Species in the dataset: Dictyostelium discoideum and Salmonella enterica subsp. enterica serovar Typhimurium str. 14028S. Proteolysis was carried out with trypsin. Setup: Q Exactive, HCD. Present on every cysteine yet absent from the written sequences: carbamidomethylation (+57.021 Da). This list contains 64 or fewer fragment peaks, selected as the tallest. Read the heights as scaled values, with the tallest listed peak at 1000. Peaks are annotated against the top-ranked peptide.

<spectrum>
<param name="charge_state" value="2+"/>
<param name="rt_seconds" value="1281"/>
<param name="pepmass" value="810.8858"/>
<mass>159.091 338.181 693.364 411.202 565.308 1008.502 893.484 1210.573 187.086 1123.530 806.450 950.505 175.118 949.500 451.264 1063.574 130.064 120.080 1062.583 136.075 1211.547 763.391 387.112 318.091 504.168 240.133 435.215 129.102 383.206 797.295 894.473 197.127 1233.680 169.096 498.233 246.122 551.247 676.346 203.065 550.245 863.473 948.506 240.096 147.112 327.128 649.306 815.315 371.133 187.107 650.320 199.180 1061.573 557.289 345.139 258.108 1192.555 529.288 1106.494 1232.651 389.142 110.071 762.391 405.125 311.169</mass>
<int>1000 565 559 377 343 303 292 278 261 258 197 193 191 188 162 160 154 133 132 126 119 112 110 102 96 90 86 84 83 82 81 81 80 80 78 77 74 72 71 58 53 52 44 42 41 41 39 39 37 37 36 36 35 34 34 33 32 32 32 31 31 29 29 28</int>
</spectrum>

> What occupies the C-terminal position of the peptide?
Arginine, i.e. R.

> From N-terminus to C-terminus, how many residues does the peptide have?
A total of 13 residues.

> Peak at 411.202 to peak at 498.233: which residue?
The distance between the peaks is 87.031, which fits the residue mass of serine (S), 87.032.

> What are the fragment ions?
- y1, 175.118
- y2, 338.181
- y3, 451.264
- y4, 565.308
- y5, 693.364
- y6, 806.450
- y7, 893.484
- y8, 1008.502
- y9, 1123.530
- y10, 1210.573
- b3, 411.202
- b4, 498.233
- b7, 815.315
- y5-NH3, 676.346
- y10-H2O, 1192.555
- a2, 197.127
- a3, 383.206
- internal SD, 203.065
- internal SDD, 318.091
- internal WSD-H2O, 371.133
- internal WSD, 389.142
- internal SDDS, 405.125
- internal WSDD, 504.168
- immonium Y, 136.075
- immonium W, 159.091

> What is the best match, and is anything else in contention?
[Gln->pyro-Glu]-QLWSDDSIQNIYR
Estimated probability: 0.99

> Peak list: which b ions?
b3, b4 and b7.

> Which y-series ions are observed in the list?
y1, y2, y3, y4, y5, y6, y7, y8, y9 and y10.

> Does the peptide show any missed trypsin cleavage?
No missed sites.

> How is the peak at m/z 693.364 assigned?
Peak at m/z 693.364, assigned y5: the last 5 residues (QNIYR), charge 1+.